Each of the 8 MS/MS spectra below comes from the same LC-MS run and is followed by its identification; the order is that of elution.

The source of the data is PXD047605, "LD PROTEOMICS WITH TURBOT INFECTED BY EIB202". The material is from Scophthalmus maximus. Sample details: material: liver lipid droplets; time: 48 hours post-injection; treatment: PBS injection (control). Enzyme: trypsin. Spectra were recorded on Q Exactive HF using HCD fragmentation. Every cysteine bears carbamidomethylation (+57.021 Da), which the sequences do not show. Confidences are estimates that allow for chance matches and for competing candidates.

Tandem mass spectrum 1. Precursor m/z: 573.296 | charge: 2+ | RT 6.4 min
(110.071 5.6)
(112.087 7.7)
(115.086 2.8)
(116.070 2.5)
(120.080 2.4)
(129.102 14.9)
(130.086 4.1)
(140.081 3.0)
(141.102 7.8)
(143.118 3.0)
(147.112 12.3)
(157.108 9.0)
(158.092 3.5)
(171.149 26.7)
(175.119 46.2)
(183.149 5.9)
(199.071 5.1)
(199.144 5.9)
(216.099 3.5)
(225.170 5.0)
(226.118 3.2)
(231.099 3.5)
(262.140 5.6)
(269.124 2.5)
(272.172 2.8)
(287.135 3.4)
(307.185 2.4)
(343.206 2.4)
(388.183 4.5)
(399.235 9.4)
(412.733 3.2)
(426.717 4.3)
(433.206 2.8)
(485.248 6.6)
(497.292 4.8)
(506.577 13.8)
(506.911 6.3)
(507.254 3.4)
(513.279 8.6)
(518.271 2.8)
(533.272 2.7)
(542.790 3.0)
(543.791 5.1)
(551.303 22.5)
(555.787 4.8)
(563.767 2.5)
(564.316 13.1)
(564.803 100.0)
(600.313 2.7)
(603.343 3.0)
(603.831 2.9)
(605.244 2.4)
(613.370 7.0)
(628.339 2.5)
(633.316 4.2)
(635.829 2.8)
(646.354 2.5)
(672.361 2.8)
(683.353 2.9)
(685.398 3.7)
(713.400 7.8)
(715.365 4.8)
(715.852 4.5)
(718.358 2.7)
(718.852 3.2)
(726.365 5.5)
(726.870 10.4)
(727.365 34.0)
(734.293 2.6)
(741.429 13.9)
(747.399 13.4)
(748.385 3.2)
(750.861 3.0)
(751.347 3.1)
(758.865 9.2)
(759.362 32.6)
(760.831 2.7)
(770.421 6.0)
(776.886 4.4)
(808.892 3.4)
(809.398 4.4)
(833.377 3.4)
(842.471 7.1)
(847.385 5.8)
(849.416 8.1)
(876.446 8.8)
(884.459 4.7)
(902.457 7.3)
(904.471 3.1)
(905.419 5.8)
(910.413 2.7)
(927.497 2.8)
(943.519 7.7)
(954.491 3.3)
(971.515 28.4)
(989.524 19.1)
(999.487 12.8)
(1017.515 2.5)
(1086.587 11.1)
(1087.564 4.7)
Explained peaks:
ion	m/z
y1 +K	147.112
y2 +D	262.140
y4 +GN	433.206
y6 +SL	633.316
b4	513.279
b5 +S	600.313
b6 +L	713.400
b7 +G	770.421
b8 +N	884.459
b9 +D	999.487
y1-H2O	129.102
y1-NH3	130.086
a6	685.398
imm(R-NH3)	112.087
Peptide matches:
1. RQLDSLGNDK (probable)
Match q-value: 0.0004
Likely co-fragmented peptide: RIETLQTER/2 at m/z 573.32, with y1 175.119, b3 399.235, y4 533.272, b5 613.370, y5 646.354, b6 741.429, y6 747.399, b7 842.471, y7 876.446, b8 971.515, y8 989.524

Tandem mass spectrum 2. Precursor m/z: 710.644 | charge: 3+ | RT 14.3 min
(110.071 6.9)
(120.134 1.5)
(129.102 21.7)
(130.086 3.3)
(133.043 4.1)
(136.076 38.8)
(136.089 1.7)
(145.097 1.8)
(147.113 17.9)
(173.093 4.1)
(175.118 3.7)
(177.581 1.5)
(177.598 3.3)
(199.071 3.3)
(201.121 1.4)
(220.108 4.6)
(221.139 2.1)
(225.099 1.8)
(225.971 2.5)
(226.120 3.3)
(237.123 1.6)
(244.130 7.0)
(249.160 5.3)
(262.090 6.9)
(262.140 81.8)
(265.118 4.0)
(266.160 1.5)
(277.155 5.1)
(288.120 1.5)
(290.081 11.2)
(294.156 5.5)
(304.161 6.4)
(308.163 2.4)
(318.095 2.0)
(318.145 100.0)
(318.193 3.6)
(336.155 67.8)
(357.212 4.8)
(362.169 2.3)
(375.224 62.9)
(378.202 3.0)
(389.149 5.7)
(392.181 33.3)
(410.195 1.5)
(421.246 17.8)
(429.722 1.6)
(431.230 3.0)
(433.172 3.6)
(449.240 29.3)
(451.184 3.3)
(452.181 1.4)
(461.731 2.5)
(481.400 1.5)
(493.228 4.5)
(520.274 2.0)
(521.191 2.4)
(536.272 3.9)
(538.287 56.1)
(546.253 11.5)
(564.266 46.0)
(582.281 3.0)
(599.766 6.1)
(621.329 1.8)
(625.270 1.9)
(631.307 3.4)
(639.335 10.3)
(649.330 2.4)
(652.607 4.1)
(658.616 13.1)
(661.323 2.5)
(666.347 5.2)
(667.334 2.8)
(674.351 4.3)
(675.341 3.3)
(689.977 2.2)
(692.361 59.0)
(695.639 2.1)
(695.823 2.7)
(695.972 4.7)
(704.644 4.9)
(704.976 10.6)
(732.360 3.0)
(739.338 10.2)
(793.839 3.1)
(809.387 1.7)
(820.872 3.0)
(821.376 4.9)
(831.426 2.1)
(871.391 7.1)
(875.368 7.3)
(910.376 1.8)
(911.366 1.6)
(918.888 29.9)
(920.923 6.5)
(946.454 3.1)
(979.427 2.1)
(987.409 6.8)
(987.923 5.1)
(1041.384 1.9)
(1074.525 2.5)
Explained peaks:
ion	m/z
y1 +R	175.118
y2 +E	304.161
y5 +NKD	661.323
y6 +A	732.360
y7 +V	831.426
y8 +D	946.454
y9 +Q	1074.525
y12 2+ +GMQ	695.823
y13 2+ +S	739.338
y14 2+ +Y	820.872
y15 2+ +T	871.391
y16 2+ +V	920.923
b2 +CE	290.081
b3 +V	389.149
a1	133.043
a2	262.090
parent-H2O 3+	704.644
parent-NH3 3+	704.976
imm(Y)	136.076
y14 2+ 13C	821.376
Peptide matches:
1. CEVTYSGMQQDVANKDER (probable)
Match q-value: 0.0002

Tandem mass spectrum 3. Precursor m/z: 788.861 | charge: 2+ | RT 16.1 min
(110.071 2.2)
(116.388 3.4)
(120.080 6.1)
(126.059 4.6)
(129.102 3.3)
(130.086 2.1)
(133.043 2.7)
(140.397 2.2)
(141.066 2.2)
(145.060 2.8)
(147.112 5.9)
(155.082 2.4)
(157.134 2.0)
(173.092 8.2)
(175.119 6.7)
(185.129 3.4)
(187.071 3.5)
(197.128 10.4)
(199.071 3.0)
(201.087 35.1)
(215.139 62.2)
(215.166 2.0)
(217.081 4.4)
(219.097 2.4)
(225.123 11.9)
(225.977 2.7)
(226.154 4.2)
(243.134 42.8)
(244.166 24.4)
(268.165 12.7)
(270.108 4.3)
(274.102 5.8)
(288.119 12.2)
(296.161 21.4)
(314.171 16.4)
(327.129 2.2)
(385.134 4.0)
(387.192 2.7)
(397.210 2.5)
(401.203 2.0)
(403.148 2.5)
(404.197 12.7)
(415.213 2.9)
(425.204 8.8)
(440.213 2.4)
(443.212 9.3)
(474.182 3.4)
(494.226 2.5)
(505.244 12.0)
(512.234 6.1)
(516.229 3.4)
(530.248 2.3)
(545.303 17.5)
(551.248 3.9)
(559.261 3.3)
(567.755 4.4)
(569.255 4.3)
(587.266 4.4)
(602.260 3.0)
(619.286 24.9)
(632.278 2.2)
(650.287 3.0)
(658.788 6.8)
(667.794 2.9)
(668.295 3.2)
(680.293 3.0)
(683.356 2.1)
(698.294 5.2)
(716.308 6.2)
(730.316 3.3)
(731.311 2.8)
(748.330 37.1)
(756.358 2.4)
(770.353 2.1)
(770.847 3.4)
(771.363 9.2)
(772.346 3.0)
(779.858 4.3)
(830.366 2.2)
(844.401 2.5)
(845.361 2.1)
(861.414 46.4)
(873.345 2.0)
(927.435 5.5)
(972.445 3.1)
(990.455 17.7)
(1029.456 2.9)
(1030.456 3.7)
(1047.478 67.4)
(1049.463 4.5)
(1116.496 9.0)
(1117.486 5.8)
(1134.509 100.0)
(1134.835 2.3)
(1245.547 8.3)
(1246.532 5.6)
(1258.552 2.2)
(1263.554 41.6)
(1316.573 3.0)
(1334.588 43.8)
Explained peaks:
ion	m/z
y1 +K	147.112
y2 +P	244.166
y3 +C	404.197
y4 +T	505.244
y5 +N	619.286
y6 +E	748.330
y7 +L	861.414
y8 +E	990.455
y9 +G	1047.478
y10 +S	1134.509
y10 2+	567.755
y11 +E	1263.554
y11 2+	632.278
y12 +A	1334.588
y12 2+	667.794
b2 +EL	243.134
b3 +A	314.171
b4 +E	443.212
b5 +S	530.248
b6 +G	587.266
b7 +E	716.308
y1-H2O	129.102
y1-NH3	130.086
y2-H2O	226.154
y5-NH3	602.260
y6-H2O	730.316
y8-H2O	972.445
y9-NH3	1030.456
y10-H2O	1116.496
y10-NH3	1117.486
y11-H2O	1245.547
y11-NH3	1246.532
y12-H2O	1316.573
y12-H2O 2+	658.788
b2-H2O	225.123
b3-H2O	296.161
b4-H2O	425.204
b5-H2O	512.234
b6-H2O	569.255
b7-H2O	698.294
a2	215.139
parent-H2O 2+	779.858
int SG	145.060
int LA-CO	157.134
int AE-CO	173.092
int LA	185.129
int GE	187.071
int ES-H2O	199.071
int AE	201.087
int ES	217.081
int AES-H2O	270.108
int ESG	274.102
int AES	288.119
int LAES	401.203
int ESGE	403.148
imm(C(cam))	133.043
y12 2+ 13C	668.295
Peptide matches:
1. ELAESGELENTCPK (confident)
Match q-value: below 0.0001

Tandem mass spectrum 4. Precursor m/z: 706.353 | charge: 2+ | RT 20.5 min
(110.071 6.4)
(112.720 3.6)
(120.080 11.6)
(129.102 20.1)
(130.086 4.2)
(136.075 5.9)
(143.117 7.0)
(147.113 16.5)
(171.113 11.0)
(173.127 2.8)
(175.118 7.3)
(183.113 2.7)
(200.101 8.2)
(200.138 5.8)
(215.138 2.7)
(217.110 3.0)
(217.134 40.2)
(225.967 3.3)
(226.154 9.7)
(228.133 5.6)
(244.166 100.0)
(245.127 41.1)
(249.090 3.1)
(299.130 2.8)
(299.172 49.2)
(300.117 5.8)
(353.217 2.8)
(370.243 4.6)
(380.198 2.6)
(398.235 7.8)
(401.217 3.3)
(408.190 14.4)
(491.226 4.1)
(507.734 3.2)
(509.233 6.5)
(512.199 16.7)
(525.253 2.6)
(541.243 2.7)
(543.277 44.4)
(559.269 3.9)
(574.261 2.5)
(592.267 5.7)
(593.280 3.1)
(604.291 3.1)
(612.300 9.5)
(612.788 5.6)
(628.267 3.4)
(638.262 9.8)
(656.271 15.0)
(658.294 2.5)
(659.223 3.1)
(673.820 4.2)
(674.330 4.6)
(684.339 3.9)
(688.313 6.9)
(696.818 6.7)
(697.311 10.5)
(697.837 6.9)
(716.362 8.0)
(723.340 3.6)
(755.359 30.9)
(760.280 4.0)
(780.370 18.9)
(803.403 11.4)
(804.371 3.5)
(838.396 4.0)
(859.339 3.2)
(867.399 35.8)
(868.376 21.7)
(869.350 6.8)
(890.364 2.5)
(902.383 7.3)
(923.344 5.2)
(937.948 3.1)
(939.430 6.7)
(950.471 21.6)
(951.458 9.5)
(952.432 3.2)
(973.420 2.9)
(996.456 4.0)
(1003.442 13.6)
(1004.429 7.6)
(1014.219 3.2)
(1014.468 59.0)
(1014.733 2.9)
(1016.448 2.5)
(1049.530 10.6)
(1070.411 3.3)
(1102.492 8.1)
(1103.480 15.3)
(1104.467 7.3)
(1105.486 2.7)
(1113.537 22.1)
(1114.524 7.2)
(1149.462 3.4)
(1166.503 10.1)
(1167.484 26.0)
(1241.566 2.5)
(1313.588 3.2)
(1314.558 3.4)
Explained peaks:
ion	m/z
y1 +R	175.118
y6	723.340
y7 +G	780.370
y8 +S	867.399
y9 +F	1014.468
y9 2+	507.734
y10 +V	1113.537
b2 +VA	171.113
b3 +Q	299.172
b4 +V	398.235
y8-CH4SO	803.403
y9-CH4SO	950.471
y9-H2O	996.456
y10-CH4SO	1049.530
y11-H2O 2+	612.300
y11-NH3 2+	612.788
a2	143.117
a4	370.243
parent-NH3 2+	697.837
imm(F)	120.080
Peptide matches:
1. VAQVFSGSNM(+15.99)SIR (confident)
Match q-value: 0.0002

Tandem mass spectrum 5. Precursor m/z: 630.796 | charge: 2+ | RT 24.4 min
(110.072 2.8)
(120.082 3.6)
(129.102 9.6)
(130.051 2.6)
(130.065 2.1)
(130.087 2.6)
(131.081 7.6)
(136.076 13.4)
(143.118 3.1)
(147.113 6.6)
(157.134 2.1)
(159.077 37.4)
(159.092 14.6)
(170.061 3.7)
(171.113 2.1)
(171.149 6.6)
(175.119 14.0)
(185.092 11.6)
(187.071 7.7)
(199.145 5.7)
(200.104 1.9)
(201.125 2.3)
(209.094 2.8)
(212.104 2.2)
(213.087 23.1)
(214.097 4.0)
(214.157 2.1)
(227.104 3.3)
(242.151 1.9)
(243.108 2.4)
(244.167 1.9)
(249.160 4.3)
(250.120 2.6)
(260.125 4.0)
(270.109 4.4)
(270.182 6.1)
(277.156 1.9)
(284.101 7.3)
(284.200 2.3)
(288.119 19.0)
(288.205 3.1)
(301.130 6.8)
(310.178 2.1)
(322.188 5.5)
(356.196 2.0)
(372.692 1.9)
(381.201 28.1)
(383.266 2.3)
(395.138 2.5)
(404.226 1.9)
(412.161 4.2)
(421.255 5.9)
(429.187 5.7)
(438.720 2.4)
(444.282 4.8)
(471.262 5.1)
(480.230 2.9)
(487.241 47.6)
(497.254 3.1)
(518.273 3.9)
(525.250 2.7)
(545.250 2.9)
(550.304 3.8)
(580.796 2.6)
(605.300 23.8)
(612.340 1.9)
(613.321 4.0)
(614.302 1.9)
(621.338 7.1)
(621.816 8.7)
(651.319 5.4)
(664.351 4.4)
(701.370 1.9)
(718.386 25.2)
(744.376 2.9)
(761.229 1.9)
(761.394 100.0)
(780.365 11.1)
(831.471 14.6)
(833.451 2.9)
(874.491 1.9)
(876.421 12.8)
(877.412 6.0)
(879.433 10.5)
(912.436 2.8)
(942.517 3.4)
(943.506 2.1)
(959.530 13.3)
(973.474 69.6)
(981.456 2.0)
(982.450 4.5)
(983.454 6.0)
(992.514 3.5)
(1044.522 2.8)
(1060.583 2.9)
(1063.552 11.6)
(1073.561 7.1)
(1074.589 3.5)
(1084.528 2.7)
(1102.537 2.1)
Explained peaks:
ion	m/z
y1 +R	175.119
y2 +F	322.188
y3 +V	421.255
y4 +E	550.304
y6 +PN	761.394
y6 2+	381.201
y7 +D	876.421
y8 +P	973.474
y8 2+	487.241
b2 +TG	159.077
b3 +E	288.119
y3-NH3	404.226
b3-H2O	270.109
a2	131.081
a3	260.125
int PD-CO	185.092
int GE	187.071
int EP-H2O	209.094
int PN	212.104
int PD	213.087
int EP	227.104
imm(F)	120.082
Peptide matches:
1. TGEPDPNEVFR (confident)
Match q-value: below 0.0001
Likely co-fragmented peptide: VVALVEGQQYR/2 at m/z 631.35, with b2 199.145, b3 270.182, b4 383.266, y5 651.319, y6 780.365, y7 879.433, y8 992.514, y9 1063.552

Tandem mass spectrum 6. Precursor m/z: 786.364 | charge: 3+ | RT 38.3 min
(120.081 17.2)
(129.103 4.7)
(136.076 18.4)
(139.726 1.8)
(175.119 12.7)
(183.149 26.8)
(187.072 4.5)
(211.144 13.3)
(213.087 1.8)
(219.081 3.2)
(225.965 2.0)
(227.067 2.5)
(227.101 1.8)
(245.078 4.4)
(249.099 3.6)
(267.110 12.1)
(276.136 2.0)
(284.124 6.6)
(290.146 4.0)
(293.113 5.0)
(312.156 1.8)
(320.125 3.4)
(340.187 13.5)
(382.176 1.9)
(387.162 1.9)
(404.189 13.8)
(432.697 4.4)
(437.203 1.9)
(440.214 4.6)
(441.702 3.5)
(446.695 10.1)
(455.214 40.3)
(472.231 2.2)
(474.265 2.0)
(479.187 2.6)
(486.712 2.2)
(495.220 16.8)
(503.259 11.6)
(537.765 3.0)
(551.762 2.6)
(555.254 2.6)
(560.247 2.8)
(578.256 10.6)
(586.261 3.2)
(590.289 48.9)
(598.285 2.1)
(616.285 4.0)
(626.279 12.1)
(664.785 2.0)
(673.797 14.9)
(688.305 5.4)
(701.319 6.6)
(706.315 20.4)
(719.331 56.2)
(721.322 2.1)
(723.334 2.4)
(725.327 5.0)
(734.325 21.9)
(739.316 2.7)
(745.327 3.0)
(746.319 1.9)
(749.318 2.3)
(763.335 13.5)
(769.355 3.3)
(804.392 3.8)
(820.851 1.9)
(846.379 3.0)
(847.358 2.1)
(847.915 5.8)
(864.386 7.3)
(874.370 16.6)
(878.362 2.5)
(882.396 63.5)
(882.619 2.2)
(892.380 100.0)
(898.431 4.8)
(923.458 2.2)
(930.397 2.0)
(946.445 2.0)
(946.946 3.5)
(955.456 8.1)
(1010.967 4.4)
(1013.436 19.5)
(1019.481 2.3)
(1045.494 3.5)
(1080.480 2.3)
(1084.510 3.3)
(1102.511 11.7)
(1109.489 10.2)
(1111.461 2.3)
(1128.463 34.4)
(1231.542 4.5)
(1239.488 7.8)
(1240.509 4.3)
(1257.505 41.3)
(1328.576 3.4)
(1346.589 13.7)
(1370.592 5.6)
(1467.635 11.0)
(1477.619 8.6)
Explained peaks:
ion	m/z
y1 +R	175.119
y4 +EGL	474.265
y9	1109.489
y9 2+	555.254
y14 2+	804.392
y15 2+ +S	847.915
y16 2+ +T	898.431
y17 2+ +N	955.456
y18 2+ +Q	1019.481
b3 +DGF	320.125
y6-NH3	701.319
y7-H2O	847.358
y9-CH4SO	1045.494
y17-CH4SO 2+	923.458
y17-H2O 2+	946.445
y17-NH3 2+	946.946
y18-NH3 2+	1010.967
y19-NH3 2+	1084.510
b12-NH3	1231.542
b12-NH3 2+	616.285
imm(F)	120.081
Peptide matches:
1. DGFQNTSAEVAKPFM(+15.99)EDEGLR (probable)
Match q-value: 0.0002 | Protein's organism: Scophthalmus maximus
Likely co-fragmented peptide: EHPDVQGEPIEDMYESVNDR/3 at m/z 787.01, with b2 267.110, y2 290.146, y3 404.189, b4 479.187, y4 503.259, b5 578.256, y5 590.289, b6 706.315, y6 719.331, b7 763.335, y7 882.396, b8 892.380, y8 1013.436, b10 1102.511, y9 1128.463, y10 1257.505, b12 1346.589, y11 1370.592, y12 1467.635, b13 1477.619

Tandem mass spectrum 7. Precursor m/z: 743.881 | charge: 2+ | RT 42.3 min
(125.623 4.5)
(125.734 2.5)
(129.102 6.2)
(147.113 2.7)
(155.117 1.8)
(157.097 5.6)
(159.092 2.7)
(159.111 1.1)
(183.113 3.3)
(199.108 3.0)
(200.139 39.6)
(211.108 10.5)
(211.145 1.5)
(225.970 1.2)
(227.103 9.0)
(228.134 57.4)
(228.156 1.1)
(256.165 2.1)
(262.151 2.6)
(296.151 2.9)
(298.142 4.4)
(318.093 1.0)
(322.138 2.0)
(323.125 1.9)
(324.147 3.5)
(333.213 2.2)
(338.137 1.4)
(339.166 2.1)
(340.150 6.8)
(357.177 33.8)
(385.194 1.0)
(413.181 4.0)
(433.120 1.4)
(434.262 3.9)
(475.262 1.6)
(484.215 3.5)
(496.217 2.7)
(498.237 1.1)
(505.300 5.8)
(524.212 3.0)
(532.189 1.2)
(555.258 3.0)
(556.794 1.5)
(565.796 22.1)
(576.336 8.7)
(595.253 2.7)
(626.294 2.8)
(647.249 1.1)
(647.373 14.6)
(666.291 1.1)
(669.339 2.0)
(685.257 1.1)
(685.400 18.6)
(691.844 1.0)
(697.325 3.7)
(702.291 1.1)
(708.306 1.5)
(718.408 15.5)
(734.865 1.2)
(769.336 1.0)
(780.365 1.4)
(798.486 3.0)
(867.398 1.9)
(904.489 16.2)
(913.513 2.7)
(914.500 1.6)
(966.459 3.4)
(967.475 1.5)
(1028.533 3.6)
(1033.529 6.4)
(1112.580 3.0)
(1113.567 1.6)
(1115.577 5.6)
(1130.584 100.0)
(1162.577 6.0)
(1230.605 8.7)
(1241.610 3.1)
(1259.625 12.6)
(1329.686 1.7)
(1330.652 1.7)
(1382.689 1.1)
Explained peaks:
ion	m/z
y1 +K	147.113
y3 +SV	333.213
y4 +T	434.262
y5 +A	505.300
y6 +A	576.336
y7 +A	647.373
y8 +A	718.408
y9 +W	904.489
y10 +E	1033.529
y11 +P	1130.584
y11 2+	565.796
y12 +E	1259.625
b2 +NL	228.134
b3 +E	357.177
y1-H2O	129.102
y11-H2O	1112.580
y11-NH3	1113.567
y11-H2O 2+	556.794
y12-H2O	1241.610
b2-NH3	211.108
b3-H2O	339.166
b3-NH3	340.150
a2	200.139
int EP-CO	199.108
int EP	227.103
int PEW	413.181
int PEWA	484.215
int PEWAA	555.258
int PEWAAA	626.294
imm(W)	159.092
Peptide matches:
1. NLEPEWAAAATSVK (confident)
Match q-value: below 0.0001

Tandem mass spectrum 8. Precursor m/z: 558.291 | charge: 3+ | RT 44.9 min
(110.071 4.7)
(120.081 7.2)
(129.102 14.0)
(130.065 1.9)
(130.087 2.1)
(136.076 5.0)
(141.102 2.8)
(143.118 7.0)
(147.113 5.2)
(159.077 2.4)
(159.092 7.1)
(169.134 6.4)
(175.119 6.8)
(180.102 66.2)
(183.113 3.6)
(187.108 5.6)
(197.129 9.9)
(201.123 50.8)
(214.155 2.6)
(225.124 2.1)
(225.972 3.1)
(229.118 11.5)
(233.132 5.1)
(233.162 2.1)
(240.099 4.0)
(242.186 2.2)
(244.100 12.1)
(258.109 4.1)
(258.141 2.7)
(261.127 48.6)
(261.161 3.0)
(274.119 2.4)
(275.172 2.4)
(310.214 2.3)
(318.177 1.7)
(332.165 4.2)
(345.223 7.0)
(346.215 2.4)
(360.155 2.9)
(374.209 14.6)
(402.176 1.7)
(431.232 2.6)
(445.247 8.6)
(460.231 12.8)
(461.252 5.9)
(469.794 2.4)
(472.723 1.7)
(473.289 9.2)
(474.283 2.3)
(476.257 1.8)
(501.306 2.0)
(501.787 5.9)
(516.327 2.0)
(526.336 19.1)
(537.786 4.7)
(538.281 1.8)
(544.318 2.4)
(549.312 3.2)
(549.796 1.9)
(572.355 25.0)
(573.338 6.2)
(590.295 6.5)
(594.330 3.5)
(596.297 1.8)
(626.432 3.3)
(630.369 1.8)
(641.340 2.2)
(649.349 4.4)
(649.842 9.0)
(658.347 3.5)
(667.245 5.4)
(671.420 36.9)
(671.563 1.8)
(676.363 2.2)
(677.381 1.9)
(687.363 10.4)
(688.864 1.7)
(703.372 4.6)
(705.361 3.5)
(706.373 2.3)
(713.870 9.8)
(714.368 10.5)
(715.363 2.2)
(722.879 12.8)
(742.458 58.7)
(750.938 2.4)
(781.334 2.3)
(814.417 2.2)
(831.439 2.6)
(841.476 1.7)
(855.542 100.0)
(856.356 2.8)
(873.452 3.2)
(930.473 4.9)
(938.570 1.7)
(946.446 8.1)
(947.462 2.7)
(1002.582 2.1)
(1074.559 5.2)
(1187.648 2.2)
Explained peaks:
ion	m/z
y1 +K	147.113
y2 +Q	275.172
y3 +W	461.252
y4 +E	590.295
y5 +L	703.372
y6 +Q	831.439
y8 +KD	1074.559
y8 2+	537.786
y9 +L	1187.648
y9 2+	594.330
y10 2+ +Q	658.347
y11 2+ +E	722.879
b2 +DL	229.118
y1-H2O	129.102
y1-NH3	130.087
y2-NH3	258.141
y6-NH3	814.417
y10-H2O 2+	649.349
y10-NH3 2+	649.842
y11-H2O 2+	713.870
y11-NH3 2+	714.368
a2	201.123
imm(W)	159.092
Peptide matches:
1. DLEQLKDQLEWQK (confident)
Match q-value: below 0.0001
Likely co-fragmented peptide: LM(+15.99)LAVVQGIR/2 at m/z 558.33, with y1 175.119, b2 261.127, y3 345.223, b3 374.209, b4 445.247, b5 544.318, y5 572.355, y6 671.420, y7 742.458, y8 855.542, y9 1002.582